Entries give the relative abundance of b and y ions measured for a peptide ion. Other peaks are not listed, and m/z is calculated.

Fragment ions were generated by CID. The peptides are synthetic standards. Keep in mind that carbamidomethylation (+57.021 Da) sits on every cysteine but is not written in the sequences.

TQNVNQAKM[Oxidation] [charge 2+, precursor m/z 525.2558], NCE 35
166.053   60 y1+
230.114   280 b2+
247.126   20 y4++
294.148   110 y2+
344.156   100 b3+
353.681   10 y6++
365.185   140 y3+
410.703   20 y7++
442.733   70 b8++
443.225   290 b4+
474.732   50 y8++
493.244   999 y4+
557.268   50 b5+
607.287   290 y5+
685.326   80 b6+
706.355   90 y6+
756.363   110 b7+
820.398   559 y7+
884.458   160 b8+

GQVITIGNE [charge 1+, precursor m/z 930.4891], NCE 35
319.125   60 y3+
398.240   140 b4+
432.209   80 y4+
499.287   210 b5+
533.257   669 y5+
612.372   999 b6+
646.341   370 y6+
669.393   250 b7+
745.409   100 y7+
783.436   599 b8+
873.468   20 y8+

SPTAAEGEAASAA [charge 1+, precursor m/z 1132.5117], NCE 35
428.214   32 b5+
557.257   63 b6+
614.278   32 b7+
705.305   32 y8+
743.321   238 b8+
776.342   111 y9+
814.358   380 b9+
847.379   16 y10+
885.395   745 b10+
948.427   32 y11+
972.427   491 b11+
1043.464   999 b12+
1045.480   32 y12+

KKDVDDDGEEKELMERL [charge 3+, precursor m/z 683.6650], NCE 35
257.197   40 b2+
274.647   10 y4++
288.203   60 y2+
331.189   20 y5++
372.224   50 b3+
395.710   20 y6++
408.690   10 b7++
417.246   50 y3+
437.201   30 b8++
459.758   50 y7++
471.293   40 b4+
524.279   190 y8++
548.286   170 y4+
566.244   30 b10++
586.320   130 b5+
588.800   70 y9++
617.311   999 y10++
630.291   90 b11++
661.370   290 y5+
674.824   699 y11++
694.812   40 b12++
701.346   110 b6+
732.338   210 y12++
751.354   70 b13++
789.851   100 y13++
790.413   300 y6+
816.373   190 b7+
839.385   180 y14++
873.395   20 b8+
881.396   80 b15++
896.899   739 y15++
918.508   70 y7+
959.447   60 b16++
960.946   639 y16++
1002.437   100 b9+
1047.550   40 y8+
1131.480   90 b10+
1233.614   30 y10+

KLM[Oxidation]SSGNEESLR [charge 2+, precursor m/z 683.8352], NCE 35
242.186   62 b2+
375.235   250 y3+
504.278   312 y4+
563.286   125 b5+
620.307   250 b6+
633.320   125 y5+
747.363   125 y6+
804.385   437 y7+
863.393   125 b8+
891.417   437 y8+
978.449   999 y9+
992.435   125 b9+
1125.484   562 y10+
1238.568   312 y11+

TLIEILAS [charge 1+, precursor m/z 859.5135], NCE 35
457.266   80 b4+
532.298   20 y5+
570.350   280 b5+
645.382   20 y6+
683.434   589 b6+
754.471   999 b7+

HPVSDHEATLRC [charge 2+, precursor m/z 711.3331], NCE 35
235.119   160 b2+
334.187   30 b3+
335.150   10 y2+
443.714   20 y7++
536.246   90 b5+
544.743   50 y9++
549.281   20 y4+
594.277   60 y10++
620.318   80 y5+
622.313   130 b11++
642.804   999 y11++
673.305   20 b6+
749.361   20 y6+
802.348   20 b7+
873.385   10 b8+
886.420   310 y7+
1001.447   30 y8+
1087.517   10 b10+
1088.479   200 y9+
1187.547   370 y10+
1284.600   40 y11+

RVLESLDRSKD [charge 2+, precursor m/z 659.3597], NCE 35
262.140   10 y2+
485.277   30 b8++
498.303   50 b4+
505.273   70 y4+
528.793   40 b9++
581.309   20 y10++
585.336   20 b5+
592.841   999 b10++
813.446   110 b7+
820.416   40 y7+
1161.611   10 y10+